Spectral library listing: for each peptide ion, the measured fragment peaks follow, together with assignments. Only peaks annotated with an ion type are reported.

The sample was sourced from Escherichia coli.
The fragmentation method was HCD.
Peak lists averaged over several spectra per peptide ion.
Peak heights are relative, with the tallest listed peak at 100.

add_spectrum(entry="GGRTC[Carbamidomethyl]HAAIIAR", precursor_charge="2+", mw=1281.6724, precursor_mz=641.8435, Mz=[110.072, 112.087, 175.119, 354.188, 361.660, 397.179, 406.184, 453.721, 462.729, 614.403, 632.837, 751.456, 911.485, 994.526], RelativeIntensity=[21, 8, 17, 3, 5, 12, 6, 6, 3, 4, 100, 3, 3, 5], annotation=["imm. H", "imm. R-NH3", "y1", "b4-H2O", "b7-H2O²⁺", "b8-H2O²⁺", "b8²⁺", "b9-H2O²⁺", "b9²⁺", "y6", "parent-H2O²⁺", "y7", "y8", "y9-H2O"])
Confidence in the match: 0.99

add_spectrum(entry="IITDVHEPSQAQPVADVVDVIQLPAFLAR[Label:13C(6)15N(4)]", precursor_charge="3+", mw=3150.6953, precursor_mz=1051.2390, Mz=[101.071, 110.071, 120.081, 141.102, 169.097, 169.133, 185.127, 197.128, 199.180, 215.139, 227.102, 227.175, 256.164, 267.108, 268.165, 316.165, 383.192, 482.259, 679.377, 684.405, 797.489, 808.418, 925.547, 1038.632, 1137.700, 1191.599, 1252.727, 1319.656, 1351.795], RelativeIntensity=[16, 15, 12, 8, 18, 55, 29, 41, 34, 19, 11, 17, 8, 9, 23, 19, 85, 17, 18, 100, 42, 50, 55, 56, 23, 13, 34, 32, 24], annotation=["imm. Q", "imm. H", "imm. F", "internal PA-CO", "internal PA", "internal PV-CO", "y1", "internal PV", "a2", "internal IT", "internal EP", "b2", "y2", "internal HE", "internal PVA", "internal PAF", "internal PVAD", "internal PVADV", "b6", "y6", "y7", "b7", "y8", "y9", "y10", "b11", "y11", "b12", "y12"])
Confidence in the match: 0.99